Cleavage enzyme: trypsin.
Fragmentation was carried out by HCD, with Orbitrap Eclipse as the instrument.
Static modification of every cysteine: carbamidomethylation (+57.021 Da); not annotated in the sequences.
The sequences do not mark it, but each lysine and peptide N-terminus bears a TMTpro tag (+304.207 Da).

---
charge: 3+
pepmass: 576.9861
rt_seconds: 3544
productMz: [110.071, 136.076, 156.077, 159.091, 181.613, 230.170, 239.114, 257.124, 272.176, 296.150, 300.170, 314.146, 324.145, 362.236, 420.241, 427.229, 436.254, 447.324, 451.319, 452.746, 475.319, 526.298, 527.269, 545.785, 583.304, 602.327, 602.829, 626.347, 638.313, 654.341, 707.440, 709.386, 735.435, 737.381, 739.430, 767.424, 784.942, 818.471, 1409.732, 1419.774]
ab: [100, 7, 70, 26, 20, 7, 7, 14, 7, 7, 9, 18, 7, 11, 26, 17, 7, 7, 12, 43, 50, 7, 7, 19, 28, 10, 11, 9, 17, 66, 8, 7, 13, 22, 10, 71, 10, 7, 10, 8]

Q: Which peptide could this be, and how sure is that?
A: DYALHWLVLGTH - 0.99

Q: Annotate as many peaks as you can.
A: imm. H 110.071 | imm. Y 136.076 | y1 156.077 | imm. W 159.091 | y2-H2O 239.114 | y2 257.124 | int WL-CO 272.176 | int HW-CO 296.150 | int WL 300.170 | y3 314.146 | int HW 324.145 | b1 420.241 | y4 427.229 | b5²⁺ 452.746 | y5 526.298 | b6²⁺ 545.785 | b2 583.304 | b7²⁺ 602.327 | b7²⁺+i 602.829 | a3 626.347 | b3 654.341 | a4 739.430 | b4 767.424

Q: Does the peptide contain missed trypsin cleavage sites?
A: No missed sites.